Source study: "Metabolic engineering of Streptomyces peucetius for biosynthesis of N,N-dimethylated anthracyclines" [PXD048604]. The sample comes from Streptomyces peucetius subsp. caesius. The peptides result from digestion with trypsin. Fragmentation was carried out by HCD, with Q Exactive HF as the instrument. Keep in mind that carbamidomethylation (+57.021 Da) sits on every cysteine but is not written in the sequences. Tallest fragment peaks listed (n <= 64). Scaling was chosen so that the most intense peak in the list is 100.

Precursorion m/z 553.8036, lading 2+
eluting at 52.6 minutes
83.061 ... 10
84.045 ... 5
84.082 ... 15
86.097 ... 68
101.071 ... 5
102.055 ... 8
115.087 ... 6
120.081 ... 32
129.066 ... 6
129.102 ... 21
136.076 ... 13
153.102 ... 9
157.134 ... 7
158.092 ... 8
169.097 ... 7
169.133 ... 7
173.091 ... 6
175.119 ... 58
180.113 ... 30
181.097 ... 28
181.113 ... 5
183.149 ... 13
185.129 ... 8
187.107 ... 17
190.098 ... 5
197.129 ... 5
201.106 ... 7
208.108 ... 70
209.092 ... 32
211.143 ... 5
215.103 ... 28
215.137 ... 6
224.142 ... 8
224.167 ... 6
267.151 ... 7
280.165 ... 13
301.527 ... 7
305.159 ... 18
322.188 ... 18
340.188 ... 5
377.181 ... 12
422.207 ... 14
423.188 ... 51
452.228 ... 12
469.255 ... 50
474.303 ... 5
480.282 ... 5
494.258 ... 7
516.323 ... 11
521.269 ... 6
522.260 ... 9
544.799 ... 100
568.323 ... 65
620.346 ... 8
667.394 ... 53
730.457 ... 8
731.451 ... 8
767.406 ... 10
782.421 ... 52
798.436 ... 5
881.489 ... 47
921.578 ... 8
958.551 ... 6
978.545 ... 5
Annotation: 175.119 (y1), 322.188 (y2), 469.255 (y3), 568.323 (y4), 667.394 (y5), 782.421 (y6), 881.489 (y7), 978.545 (y8), 158.092 (y1-NH3), 305.159 (y2-NH3), 452.228 (y3-NH3), 208.108 (b2-H2O), 209.092 (b2-NH3), 422.207 (b4-H2O), 423.188 (b4-NH3), 521.269 (b5-H2O), 522.260 (b5-NH3), 620.346 (b6-H2O), 767.406 (b7-H2O), 101.071 (a1), 544.799 (precursor-H2O²⁺), 169.133 (int. PV-CO), 187.107 (int. VD-CO), 197.129 (int. PV), 215.103 (int. VD), 84.045 (Imm-Q-NH3), 120.081 (Imm-F)
Potential peptides: {"QPVDVVFFR": 0.99}
Elemental formula: C53H79N13O13
Calculated monoisotopic mass: 1105.5920 Da
Error: +0.6 ppm
Intensity explained: 66%
Backbone bonds with an ion: 8 of 8
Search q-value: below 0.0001
Source protein: TerD family protein (OGH68_08500, A0ABY6I3G1)
Position in protein: 59-67
Observed mass: 1105.593 Da
Probable co-eluting peptide: LKELAENPIELPMTIGGVKR, charge 4, m/z 552.82; its peaks: 516.323 (y5), 730.457 (y7), 798.436 (b7), 958.551 (y9)